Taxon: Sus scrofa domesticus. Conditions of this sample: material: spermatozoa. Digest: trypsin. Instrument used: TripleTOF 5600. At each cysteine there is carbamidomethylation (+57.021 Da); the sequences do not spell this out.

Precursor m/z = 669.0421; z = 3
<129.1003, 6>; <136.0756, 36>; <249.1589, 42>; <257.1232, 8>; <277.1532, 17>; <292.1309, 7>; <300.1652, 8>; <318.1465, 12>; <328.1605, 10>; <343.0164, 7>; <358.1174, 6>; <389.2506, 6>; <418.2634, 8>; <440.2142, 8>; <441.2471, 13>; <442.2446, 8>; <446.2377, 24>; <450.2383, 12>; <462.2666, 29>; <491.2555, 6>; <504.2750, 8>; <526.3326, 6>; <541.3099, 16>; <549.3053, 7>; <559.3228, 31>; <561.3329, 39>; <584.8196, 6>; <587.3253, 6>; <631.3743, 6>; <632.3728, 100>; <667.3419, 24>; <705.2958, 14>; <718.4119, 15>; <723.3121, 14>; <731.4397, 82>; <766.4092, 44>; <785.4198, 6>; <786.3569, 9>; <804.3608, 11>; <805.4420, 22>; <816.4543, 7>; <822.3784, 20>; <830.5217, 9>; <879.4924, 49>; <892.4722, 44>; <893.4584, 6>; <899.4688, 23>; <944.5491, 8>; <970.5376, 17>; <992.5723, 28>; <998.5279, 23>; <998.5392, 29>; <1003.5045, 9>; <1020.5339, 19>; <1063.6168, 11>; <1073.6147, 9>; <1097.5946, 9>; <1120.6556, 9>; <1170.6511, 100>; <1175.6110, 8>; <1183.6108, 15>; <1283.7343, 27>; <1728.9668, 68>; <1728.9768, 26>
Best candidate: YLPGYKLPENVVAVSSLR, 99%
Modifications: none | Formula: C93H149N23O26 | Calculated monoisotopic mass: 2004.1044 Da | Mass error: +0.0 ppm | Cleavages seen: 10 of 17 | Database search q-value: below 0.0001
Fragment assignments:
136.0756: immonium Y
249.1589: a2+
277.1532: b2+
318.1465: int. PGY
440.2142: int. PENV
446.2377: int. PGYK
462.2666: y4+
559.3228: int. PGYKL
561.3329: y5+
632.3728: y6+
731.4397: y7+
816.4543: y15++
830.5217: y8+
944.5491: y9+
1170.6511: y11+
1175.6110: b10+
1283.7343: y12+
1728.9668: y16+